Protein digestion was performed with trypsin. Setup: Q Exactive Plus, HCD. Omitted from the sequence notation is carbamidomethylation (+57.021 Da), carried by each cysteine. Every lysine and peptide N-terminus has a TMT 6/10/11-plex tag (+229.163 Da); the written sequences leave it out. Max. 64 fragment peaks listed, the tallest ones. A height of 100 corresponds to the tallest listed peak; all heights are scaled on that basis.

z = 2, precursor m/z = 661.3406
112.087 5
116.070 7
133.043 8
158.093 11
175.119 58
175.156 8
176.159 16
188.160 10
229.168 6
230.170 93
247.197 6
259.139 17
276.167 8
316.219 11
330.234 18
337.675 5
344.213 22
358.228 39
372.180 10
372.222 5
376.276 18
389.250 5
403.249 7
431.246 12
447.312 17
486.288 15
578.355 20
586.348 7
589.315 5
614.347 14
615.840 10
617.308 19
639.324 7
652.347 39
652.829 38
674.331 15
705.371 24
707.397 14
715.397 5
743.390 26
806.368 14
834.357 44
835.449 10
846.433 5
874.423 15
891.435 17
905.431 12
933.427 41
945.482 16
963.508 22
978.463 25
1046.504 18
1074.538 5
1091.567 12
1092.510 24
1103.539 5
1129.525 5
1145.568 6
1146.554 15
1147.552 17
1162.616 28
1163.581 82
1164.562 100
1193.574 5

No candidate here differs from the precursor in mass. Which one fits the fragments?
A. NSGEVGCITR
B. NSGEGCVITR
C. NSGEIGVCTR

Best fit: B

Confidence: very strong, 99%
Peak annotations: imm R-NH3 112.087, imm C(cam) 133.043, y1-NH3 158.093, y1 175.119, intact tag 230.170, y2-NH3 259.139, y2 276.167, a1 316.219, b1 344.213, y3-NH3 372.222, y3 389.250, a2 403.249, b2 431.246, a4 589.315, b4 617.308, prec-NH3 2+ 652.829, b5 674.331, y6 705.371, a6 806.368, b6 834.357, y8 891.435, a7 905.431, b7 933.427, y9 978.463, b8 1046.504, b9 1147.552